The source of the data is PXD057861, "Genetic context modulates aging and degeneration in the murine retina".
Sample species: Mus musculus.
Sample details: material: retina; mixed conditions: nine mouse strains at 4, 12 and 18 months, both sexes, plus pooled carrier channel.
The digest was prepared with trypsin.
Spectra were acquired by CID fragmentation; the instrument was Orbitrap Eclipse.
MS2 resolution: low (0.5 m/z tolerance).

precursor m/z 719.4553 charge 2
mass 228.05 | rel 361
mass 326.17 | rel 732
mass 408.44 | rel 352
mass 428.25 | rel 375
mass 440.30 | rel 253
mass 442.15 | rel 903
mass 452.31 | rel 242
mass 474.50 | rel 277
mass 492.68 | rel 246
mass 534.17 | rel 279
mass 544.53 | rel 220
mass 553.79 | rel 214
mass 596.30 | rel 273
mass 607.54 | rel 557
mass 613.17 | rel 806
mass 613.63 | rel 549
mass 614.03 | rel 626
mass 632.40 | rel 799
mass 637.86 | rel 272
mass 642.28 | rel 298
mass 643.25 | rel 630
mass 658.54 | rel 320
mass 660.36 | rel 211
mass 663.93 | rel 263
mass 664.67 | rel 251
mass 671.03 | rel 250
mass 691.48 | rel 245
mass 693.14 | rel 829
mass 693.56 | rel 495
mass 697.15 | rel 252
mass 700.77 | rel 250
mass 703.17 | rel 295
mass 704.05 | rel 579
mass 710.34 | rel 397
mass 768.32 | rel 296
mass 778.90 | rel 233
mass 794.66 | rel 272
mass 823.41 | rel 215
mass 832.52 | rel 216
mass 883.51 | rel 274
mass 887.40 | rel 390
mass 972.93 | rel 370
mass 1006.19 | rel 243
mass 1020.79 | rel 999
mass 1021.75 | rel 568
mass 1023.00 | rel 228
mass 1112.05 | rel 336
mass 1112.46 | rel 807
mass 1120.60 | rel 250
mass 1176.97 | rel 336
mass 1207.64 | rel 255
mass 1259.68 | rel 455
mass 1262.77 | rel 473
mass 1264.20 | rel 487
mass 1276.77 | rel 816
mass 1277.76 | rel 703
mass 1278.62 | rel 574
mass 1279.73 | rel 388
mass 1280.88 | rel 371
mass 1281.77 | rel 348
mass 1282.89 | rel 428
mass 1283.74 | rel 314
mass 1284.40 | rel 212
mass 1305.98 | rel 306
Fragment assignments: 643.25: y(5), 1020.79: y(8) +LTY, 632.40: b(3) +(tmtpro)-LLT, 710.34: parent-H2O++
Assignment: (tmtpro)-LLTYLLLER
Confidence: tentative, 55%